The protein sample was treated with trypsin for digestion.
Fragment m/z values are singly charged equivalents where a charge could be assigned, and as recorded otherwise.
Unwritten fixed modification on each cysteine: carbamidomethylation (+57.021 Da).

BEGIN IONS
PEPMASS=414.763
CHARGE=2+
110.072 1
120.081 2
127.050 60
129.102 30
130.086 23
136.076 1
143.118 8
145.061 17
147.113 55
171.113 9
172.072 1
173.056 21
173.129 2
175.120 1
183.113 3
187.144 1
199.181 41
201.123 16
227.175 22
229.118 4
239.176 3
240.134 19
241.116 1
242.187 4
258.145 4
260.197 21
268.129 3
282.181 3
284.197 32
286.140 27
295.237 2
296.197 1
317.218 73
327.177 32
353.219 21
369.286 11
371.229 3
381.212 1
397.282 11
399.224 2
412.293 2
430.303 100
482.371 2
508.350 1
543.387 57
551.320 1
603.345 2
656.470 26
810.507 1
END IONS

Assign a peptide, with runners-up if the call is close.
* GDLIIGLK [99%]

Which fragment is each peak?
y1-H2O 129.102; y1-NH3 130.086; IG-CO internal 143.118; a2 145.061; y1 147.113; IG internal 171.113; b2 173.056; LI-CO internal 199.181; DL-CO internal 201.123; LI internal 227.175; DL internal 229.118; y2-H2O 242.187; a3 258.145; y2 260.197; b3-H2O 268.129; IIG internal 284.197; b3 286.140; y3 317.218; a4 371.229; b4-H2O 381.212; LIIG internal 397.282; b4 399.224; y4-H2O 412.293; y4 430.303; y5 543.387; b6-H2O 551.320; y6 656.470

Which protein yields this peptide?
Uncharacterized protein LOC118268529 isoform X1 (LOC118268529, A0A9R0EJG2, Spodoptera frugiperda), residues 1735 to 1742 (not unique: other genes encoding it, 2).

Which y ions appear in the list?
y1, y2, y3, y4, y5 and y6.

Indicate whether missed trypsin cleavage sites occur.
No, none.